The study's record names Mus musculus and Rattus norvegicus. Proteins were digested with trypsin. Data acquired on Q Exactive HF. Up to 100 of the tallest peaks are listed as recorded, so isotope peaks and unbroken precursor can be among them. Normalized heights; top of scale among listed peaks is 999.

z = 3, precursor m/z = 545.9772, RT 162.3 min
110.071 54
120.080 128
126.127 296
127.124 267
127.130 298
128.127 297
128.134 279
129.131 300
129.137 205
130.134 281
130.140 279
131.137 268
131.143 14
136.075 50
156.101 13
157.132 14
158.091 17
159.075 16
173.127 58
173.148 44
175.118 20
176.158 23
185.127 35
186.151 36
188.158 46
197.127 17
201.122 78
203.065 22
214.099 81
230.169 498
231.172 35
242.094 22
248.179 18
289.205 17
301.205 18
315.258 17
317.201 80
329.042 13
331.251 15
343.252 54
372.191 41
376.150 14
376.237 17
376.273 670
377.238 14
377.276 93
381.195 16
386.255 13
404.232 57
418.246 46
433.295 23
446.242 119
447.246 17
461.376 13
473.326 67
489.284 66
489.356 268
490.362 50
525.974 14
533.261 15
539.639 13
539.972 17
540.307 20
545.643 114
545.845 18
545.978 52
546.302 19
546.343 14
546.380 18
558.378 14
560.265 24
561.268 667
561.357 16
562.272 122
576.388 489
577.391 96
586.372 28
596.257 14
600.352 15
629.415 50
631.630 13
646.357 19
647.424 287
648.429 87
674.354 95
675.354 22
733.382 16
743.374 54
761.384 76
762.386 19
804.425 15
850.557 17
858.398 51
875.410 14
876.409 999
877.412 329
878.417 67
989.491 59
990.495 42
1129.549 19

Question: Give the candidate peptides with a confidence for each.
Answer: {"[TMT6plex]-SEDLSDIASLK[TMT6plex]": "99%"}

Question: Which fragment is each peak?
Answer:
126.127  tag reporter
127.124  tag reporter
127.130  tag reporter
128.127  tag reporter
128.134  tag reporter
129.131  tag reporter
129.137  tag reporter
130.134  tag reporter
130.140  tag reporter
131.137  tag reporter
131.143  tag reporter
157.132  IA-28 internal
159.075  AS internal
173.127  LS-28 internal
185.127  IA internal
201.122  LS internal
203.065  SD internal
230.169  tag ion
231.172  tag ion isotope
289.205  a1
317.201  b1
376.273  y1
377.276  y1 isotope
418.246  a2
446.242  b2
447.246  b2 isotope
489.356  y2
490.362  y2 isotope
539.972  precursor-18^3+
540.307  precursor-18^3+ isotope
545.978  precursor^3+
558.378  y3-18
561.268  b3
562.272  b3 isotope
576.388  y3
577.391  y3 isotope
629.415  y4-18
646.357  a4
647.424  y4
648.429  y4 isotope
674.354  b4
675.354  b4 isotope
743.374  b5-18
761.384  b5
762.386  b5 isotope
858.398  b6-18
876.409  b6
877.412  b6 isotope
878.417  b6 2nd isotope
989.491  b7
990.495  b7 isotope
1129.549  b9-18

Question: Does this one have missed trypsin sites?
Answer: Zero.